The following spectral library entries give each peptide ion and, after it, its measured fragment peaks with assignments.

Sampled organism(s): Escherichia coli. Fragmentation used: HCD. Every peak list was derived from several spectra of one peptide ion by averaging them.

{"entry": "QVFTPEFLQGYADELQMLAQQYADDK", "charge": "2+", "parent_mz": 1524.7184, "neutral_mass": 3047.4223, "Mz": [227.102,228.133,229.156,244.129,262.140,284.124,326.207,344.180,365.221,374.170,375.203,397.209,428.212,448.202,459.231,476.248,487.254,583.325,611.265,625.319,638.350,722.302,739.325,827.430,828.419,832.383,850.366,852.492,867.386,913.370,926.497,938.420,940.447,982.463,1032.605,1051.504,1182.547,1287.594,1293.590,1294.593,1310.626,1311.613,1337.673,1423.697,1424.697,1507.733,1516.703,1552.731,1636.783,1668.763,1738.807,1739.797,1902.875,1958.887,1959.890,1960.860,2053.020,2063.956,2069.943,2070.897,2087.935,2201.015,2348.078,2574.158], "i": [62,57,42,28,38,28,20,41,18,62,24,26,55,43,24,24,29,55,57,26,33,29,34,52,22,23,27,38,41,27,83,95,19,22,21,53,42,23,23,24,35,30,19,22,30,22,38,23,20,33,42,55,21,32,100,45,28,28,20,30,27,28,22,37], "ann": ["","b(2)","","y(2)-H2O","y(2)","","","","","int. PEF","b(3)","","","y(4)","b(4)-NH3","b(4)","int. PEFL","","y(5)","","","y(6)-NH3","y(6)","","","b(7)-NH3","y(7)-NH3","","y(7)","","","y(8)","","","","y(9)","y(10)","","b(11)-NH3","b(11)-NH3 13C","b(11)","b(11) 13C","","y(12)","y(12) 13C","","","y(13)","","","b(15)","b(15) 13C","","y(17)","","","","","y(18)-NH3","","","","",""]}
Match probability: 99%

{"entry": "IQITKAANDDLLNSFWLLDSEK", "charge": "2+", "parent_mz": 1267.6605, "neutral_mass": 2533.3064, "Mz": [195.113,197.129,215.139,216.762,216.874,229.155,230.114,242.150,244.129,263.139,280.202,308.197,331.161,339.203,360.192,363.188,391.234,409.247,459.261,471.293,478.215,487.179,519.295,527.284,537.305,583.329,591.298,594.354,600.264,610.354,620.343,621.338,638.351,704.384,713.346,827.410,834.477,835.465,848.451,852.484,890.464,926.498,998.482,1012.480,1037.533,1124.569,1158.629,1230.557,1238.606,1247.588,1276.637,1343.649,1351.689,1360.661,1464.784,1472.846,1473.783,1488.851,1489.876,1579.790,1874.923,1932.948,1933.934,1950.944], "i": [2,3,2,1,2,6,1,4,1,18,1,2,1,2,100,1,2,4,9,2,2,1,3,1,4,1,2,3,1,2,4,2,11,3,1,1,4,2,3,15,5,3,1,1,3,3,7,1,5,1,7,1,3,2,2,1,1,2,3,1,3,2,3,33], "ann": ["","","","","","","","b(2)","","","","","","","","y(3)","","","","int. QITK","y(4)","","","","","","y(5)","","","","","","","y(6)","","","","","","","y(7)","","","","y(8)","y(9)","","","y(10)","","","","y(11)","","y(12)","","","","","y(13)","","y(17)-H2O","y(17)-NH3","y(17)"]}
Match probability: 99%

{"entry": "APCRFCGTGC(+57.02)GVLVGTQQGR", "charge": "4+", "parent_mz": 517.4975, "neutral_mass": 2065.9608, "Mz": [232.143,233.167,246.092,256.168,360.202,387.203,420.103,458.237,466.179,477.126,488.262,539.181,548.197,549.161,567.169,576.195,589.309,606.183,624.195,628.318,629.310,646.332,678.241,689.280,695.269,705.254,723.260,726.105,745.401,781.881,782.373,788.349,790.398,790.750,791.119,797.395,808.357,815.396,816.382,818.342,836.348,840.478,841.459,858.486,862.774,863.427,895.432,900.779,907.431,917.401,929.793,935.419,957.559,967.470,986.156,991.814,992.469,1014.576,1016.490,1145.071,1195.594,1245.134,1245.614,1293.656], "i": [5,4,3,4,6,8,10,3,6,12,8,8,3,4,6,20,11,5,17,4,3,100,4,13,14,9,14,3,55,4,5,4,29,4,6,4,5,3,2,6,12,3,2,83,18,10,2,4,3,4,3,7,9,5,3,9,4,40,3,5,13,3,2,8], "ann": ["y(2)","","","","y(3)","","","","","","y(4)","","","","","","y(5)","","","y(6)-H2O","y(6)-NH3","y(6)","","","","","","","y(7)","","","","","","","","","","","b(8)-H2O","","y(8)-H2O","y(8)-NH3","y(8)","","","","","","","","","y(9)","","","","","y(10)","","","","","",""]}
Match probability: 99%